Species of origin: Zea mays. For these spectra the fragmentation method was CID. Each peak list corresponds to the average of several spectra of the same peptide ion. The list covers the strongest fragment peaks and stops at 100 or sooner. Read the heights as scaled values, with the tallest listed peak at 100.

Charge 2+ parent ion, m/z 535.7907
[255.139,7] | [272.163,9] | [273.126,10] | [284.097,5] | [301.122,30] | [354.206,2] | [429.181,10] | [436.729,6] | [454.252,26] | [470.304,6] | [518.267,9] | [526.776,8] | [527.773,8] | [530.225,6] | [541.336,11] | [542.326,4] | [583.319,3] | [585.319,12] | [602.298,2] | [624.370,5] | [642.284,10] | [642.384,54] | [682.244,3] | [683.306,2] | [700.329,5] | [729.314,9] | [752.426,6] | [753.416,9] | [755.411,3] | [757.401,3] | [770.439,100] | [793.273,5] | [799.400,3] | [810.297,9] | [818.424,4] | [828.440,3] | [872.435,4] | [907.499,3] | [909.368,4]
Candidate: YHQTAVVPR 99%
Modified residues: none; Calculated mass: 1069.5669 Da; Bonds covered: 7 of 8; Stretches of unproven order: P8-R9
Fragment matches: [(255.139, "y2-NH3"), (272.163, "y2"), (273.126, "a2"), (301.122, "b2"), (354.206, "y3-NH3"), (429.181, "b3"), (454.252, "y8²⁺"), (470.304, "y4"), (526.776, "prec-H2O²⁺"), (530.225, "b4"), (541.336, "y5"), (624.370, "y6-H2O"), (642.384, "y6"), (683.306, "b6-NH3"), (700.329, "b6"), (752.426, "y7-H2O"), (753.416, "y7-NH3"), (770.439, "y7"), (799.400, "b7"), (907.499, "y8")]